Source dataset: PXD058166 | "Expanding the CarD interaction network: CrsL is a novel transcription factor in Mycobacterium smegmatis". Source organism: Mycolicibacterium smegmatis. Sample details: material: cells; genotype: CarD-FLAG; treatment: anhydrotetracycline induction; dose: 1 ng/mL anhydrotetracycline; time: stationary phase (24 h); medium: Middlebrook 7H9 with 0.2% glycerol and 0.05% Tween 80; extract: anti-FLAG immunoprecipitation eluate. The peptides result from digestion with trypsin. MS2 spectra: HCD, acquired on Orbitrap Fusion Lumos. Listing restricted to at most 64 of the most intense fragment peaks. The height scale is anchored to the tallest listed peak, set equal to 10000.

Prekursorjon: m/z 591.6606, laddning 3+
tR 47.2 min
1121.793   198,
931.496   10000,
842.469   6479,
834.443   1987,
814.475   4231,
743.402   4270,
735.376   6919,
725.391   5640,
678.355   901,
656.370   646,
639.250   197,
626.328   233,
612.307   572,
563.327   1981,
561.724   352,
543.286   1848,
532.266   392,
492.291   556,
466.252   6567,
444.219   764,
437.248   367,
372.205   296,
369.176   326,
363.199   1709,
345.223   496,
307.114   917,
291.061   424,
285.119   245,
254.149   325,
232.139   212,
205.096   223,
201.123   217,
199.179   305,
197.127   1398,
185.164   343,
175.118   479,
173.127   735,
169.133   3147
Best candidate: RTGEVLSVPVGDAFLGR
How sure: 99%
PTMs: none
Theoretical neutral mass: 1771.9581 Da
Precursor error: +1.1 ppm
Matched intensity: 93%
Backbone bonds with an ion: 13 of 16
Source protein: ATP synthase subunit alpha (atpA, A0R202)
Location: 93-109
Taxon: Mycolicibacterium smegmatis
Measured neutral mass: 1771.960 Da
Order taken from the database: R1-E4
Fragment ions: 931.496 = y9, 735.376 = y7, 466.252 = y9++, 842.469 = b8, 725.391 = b7-H2O, 743.402 = b7, 814.475 = a8, 169.133 = int VP-CO, 834.443 = y8, 563.327 = y5, 543.286 = b5, 363.199 = b7-H2O++, 197.127 = int VP, 678.355 = y6, 444.219 = b4, 173.127 = int LS-CO, 656.370 = b6, 492.291 = y4, 345.223 = y3, 175.118 = y1, 369.176 = int PVGD, 254.149 = int PVG, 372.205 = b7++, 201.123 = int LS, 232.139 = y2